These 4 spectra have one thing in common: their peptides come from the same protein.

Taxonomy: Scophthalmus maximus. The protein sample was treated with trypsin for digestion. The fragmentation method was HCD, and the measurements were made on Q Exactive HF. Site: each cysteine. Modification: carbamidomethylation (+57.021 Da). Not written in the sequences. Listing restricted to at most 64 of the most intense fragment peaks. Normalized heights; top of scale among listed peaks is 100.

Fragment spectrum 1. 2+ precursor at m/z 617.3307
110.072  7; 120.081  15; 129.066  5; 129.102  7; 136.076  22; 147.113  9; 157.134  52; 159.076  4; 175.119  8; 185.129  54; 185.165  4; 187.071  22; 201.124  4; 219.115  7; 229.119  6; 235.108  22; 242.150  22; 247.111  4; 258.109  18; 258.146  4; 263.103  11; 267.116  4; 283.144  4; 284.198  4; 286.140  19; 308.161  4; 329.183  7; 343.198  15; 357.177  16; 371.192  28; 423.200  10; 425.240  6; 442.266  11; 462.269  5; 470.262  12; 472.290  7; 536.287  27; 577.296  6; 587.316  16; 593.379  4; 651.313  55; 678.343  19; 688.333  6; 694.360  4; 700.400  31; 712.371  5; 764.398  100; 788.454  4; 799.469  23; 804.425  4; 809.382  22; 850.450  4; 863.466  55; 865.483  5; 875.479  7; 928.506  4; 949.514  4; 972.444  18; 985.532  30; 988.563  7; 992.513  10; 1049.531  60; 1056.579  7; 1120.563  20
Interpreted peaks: {"y1": 175.119, "y3": 423.200, "y4": 536.287, "y5": 651.313, "y6": 764.398, "y7": 863.466, "y8": 992.513, "y9": 1049.531, "y10": 1120.563, "b2": 185.129, "b3": 242.150, "b4": 371.192, "b5": 470.262, "y4-CH4SO": 472.290, "y5-CH4SO": 587.316, "y6-CH4SO": 700.400, "y7-CH4SO": 799.469, "y8-CH4SO": 928.506, "y9-CH4SO": 985.532, "a2": 157.134, "a4": 343.198, "a5": 442.266, "int AG": 129.066, "int GE-CO": 159.076, "int GE": 187.071, "int EV-CO": 201.124, "int EV": 229.119, "int AGE": 258.109, "int GEV": 286.140, "int AGEV": 357.177}
Peptide: LAGEVLDIM[+15.9949]TR
Posterior probability: 0.99

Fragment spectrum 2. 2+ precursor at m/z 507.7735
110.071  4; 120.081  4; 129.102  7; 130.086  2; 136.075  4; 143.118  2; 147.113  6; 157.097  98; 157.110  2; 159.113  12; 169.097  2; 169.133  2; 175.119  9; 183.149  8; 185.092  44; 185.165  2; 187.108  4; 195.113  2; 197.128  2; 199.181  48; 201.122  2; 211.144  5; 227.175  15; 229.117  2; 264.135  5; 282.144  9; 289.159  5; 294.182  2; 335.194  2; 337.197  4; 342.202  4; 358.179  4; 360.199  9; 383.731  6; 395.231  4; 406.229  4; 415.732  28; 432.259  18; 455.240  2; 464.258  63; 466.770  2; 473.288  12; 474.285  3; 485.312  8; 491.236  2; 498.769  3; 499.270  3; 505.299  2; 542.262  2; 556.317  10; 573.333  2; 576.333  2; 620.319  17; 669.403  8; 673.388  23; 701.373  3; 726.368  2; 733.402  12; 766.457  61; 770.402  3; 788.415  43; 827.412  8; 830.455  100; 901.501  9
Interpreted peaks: {"y1": 175.119, "y3": 289.159, "y4": 360.199, "y5": 473.288, "y6": 620.319, "y7": 733.402, "y8": 830.455, "y8(2+)": 415.732, "y9(2+)": 464.258, "b2": 185.092, "b3": 282.144, "b4": 395.231, "b5": 542.262, "y1-H2O": 157.110, "y6-CH4SO": 556.317, "y7-CH4SO": 669.403, "y8-CH4SO": 766.457, "y8-CH4SO(2+)": 383.731, "y9-CH4SO(2+)": 432.259, "b3-H2O": 264.135, "a2": 157.097, "precursor-H2O(2+)": 498.769, "int PL-CO": 183.149, "int PP": 195.113, "int PL": 211.144, "int PLM[+15.9949]": 358.179, "precursor-H2O(2+) M+1": 499.270}
Peptide: SPPLM[+15.9949]IAGGR
Posterior probability: 0.99

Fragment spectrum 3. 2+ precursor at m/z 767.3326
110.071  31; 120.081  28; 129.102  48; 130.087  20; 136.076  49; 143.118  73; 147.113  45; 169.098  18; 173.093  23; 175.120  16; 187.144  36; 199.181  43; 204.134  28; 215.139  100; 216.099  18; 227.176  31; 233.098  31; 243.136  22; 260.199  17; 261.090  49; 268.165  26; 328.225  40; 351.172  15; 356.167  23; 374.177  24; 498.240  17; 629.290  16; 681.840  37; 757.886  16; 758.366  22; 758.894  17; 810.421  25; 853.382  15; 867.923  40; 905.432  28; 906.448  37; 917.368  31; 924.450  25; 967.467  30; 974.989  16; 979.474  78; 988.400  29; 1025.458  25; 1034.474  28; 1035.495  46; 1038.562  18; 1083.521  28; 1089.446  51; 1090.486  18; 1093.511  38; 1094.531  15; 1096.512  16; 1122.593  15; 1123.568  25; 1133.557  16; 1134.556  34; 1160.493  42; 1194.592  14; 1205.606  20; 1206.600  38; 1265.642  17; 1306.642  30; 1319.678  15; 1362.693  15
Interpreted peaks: {"y1": 147.113, "y2": 204.134, "y3": 351.172, "y4": 498.240, "y5": 629.290, "y7": 917.368, "y8": 988.400, "y9": 1089.446, "y10": 1160.493, "b2": 261.090, "b3": 374.177, "y1-H2O": 129.102, "y1-NH3": 130.087, "y9-CH4SO": 1025.458, "b3-H2O": 356.167, "a2": 233.098, "imm(F)": 120.081}
Peptide: EMLATACQMFM[+15.9949]GK
Posterior probability: 0.99

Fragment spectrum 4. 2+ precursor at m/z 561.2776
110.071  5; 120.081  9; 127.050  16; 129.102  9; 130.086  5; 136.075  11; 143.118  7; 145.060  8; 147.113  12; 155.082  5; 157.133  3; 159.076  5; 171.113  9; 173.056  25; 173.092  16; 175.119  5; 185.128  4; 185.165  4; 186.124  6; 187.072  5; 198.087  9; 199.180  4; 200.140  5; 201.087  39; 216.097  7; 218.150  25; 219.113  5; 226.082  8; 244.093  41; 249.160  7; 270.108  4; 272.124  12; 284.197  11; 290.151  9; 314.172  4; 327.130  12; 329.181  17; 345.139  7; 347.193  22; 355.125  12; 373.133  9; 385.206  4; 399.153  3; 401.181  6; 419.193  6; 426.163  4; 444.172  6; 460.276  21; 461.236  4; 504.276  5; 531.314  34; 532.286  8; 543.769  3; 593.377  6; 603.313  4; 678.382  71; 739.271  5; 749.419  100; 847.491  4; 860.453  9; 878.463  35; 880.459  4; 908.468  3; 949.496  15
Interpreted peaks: {"y1": 147.113, "y2": 218.150, "y3": 347.193, "y4": 460.276, "y5": 531.314, "y6": 678.382, "y7": 749.419, "y8": 878.463, "y9": 949.496, "b2": 173.056, "b3": 244.093, "b4": 373.133, "b5": 444.172, "y1-H2O": 129.102, "y1-NH3": 130.086, "y2-H2O": 200.140, "y3-H2O": 329.181, "y8-H2O": 860.453, "b3-H2O": 226.082, "b4-H2O": 355.125, "b5-H2O": 426.163, "a2": 145.060, "a3": 216.097, "a4": 345.139, "int AI-CO": 157.133, "int DA-CO": 159.076, "int AE-CO": 173.092, "int AI": 185.128, "int DA": 187.072, "int AE": 201.087, "int AF": 219.113, "int AEA": 272.124, "int AFA": 290.151, "int AIE": 314.172, "int AIEA": 385.206, "int AEAF": 419.193, "int FAIE": 461.236, "imm(F)": 120.081}
Peptide: GDAEAFAIEAK
Posterior probability: 0.99

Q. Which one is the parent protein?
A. Flotillin (flot1b, A0A8D3CFD5).

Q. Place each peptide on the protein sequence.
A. SPPLMIAGGR (19-28), EMLATACQMFMGK (79-91), GDAEAFAIEAK (317-327), LAGEVLDIMTR (390-400).

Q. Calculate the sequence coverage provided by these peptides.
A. Sequence coverage is 10% (45 of 440 residues).